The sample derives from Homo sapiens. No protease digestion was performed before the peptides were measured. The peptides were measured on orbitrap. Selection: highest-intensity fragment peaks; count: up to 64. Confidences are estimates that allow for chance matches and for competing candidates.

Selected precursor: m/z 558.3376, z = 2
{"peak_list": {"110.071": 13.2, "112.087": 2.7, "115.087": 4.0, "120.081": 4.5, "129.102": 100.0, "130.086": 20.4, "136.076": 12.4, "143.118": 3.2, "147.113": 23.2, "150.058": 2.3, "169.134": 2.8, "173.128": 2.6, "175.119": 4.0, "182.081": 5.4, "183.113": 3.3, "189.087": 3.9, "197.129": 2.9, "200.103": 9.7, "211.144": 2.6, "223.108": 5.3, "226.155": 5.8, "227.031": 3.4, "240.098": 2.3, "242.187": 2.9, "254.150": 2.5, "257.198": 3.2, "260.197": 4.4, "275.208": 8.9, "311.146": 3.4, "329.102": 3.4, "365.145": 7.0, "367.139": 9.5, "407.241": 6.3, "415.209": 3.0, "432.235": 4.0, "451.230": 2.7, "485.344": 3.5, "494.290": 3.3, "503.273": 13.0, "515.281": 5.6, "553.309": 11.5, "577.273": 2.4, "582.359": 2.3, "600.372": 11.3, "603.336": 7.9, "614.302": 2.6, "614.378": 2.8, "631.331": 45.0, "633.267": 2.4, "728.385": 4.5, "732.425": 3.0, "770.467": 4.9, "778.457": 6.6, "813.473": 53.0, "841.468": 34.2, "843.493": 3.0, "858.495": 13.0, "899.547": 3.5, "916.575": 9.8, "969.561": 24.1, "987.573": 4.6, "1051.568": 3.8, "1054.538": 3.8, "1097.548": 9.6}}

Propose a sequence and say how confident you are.
- AQFRQPLKK | 0.99

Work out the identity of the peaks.
mz,ion
112.09,imm R-17
120.08,imm F
129.10,y(1)-18
130.09,y(1)-17
147.11,y(1)
200.10,b(2)
257.20,y(2)-18
275.21,y(2)
432.24,QFR internal
485.34,y(4)
503.27,b(4)
603.34,a(5)
614.30,b(5)-17
631.33,b(5)
728.39,b(6)
813.47,a(7)
841.47,b(7)
899.55,y(7)-17
916.58,y(7)
969.56,b(8)